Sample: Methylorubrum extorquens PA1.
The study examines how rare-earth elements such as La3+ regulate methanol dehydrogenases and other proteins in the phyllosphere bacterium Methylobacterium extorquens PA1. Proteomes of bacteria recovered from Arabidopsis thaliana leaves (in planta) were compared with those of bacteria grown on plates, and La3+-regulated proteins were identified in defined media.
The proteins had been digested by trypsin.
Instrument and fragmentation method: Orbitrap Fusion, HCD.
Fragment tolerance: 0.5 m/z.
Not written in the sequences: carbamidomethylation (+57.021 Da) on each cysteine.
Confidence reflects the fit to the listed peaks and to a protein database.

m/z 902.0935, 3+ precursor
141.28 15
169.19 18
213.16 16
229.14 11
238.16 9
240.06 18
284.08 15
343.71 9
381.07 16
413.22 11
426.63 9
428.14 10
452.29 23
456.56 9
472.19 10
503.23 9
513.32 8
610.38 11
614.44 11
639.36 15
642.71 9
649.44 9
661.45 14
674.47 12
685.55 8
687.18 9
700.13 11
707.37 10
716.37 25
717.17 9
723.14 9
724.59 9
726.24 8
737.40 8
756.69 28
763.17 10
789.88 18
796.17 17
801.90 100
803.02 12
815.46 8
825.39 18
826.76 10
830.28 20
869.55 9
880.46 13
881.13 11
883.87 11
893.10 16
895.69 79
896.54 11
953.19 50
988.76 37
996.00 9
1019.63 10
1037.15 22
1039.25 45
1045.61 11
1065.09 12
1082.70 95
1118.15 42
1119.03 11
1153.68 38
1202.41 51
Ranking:
- ETAPAASTADMFLNPQGEPDRAASTR, probability 99%
Modified residues: none | Elemental formula: C112H178N34O42S | Matched intensity: 56% | Backbone bonds with an ion: 12 of 25 | Residues whose order the peaks leave open: E1-A3, N14-D20, R21-R26
Ions assigned: y23+++ at 801.90, y20++ at 1082.70, y16++ at 895.69, y23++ at 1202.41, y17++ at 953.19, y19++ at 1039.25, y21++ at 1118.15, y22++ at 1153.68, y18++ at 988.76, y14++ at 756.69, b5-H2O at 452.29, y15++ at 830.28, b2-H2O at 213.16, b3-H2O at 284.08, y6 at 661.45, b7-H2O at 610.38, y13++ at 700.13, a6 at 513.32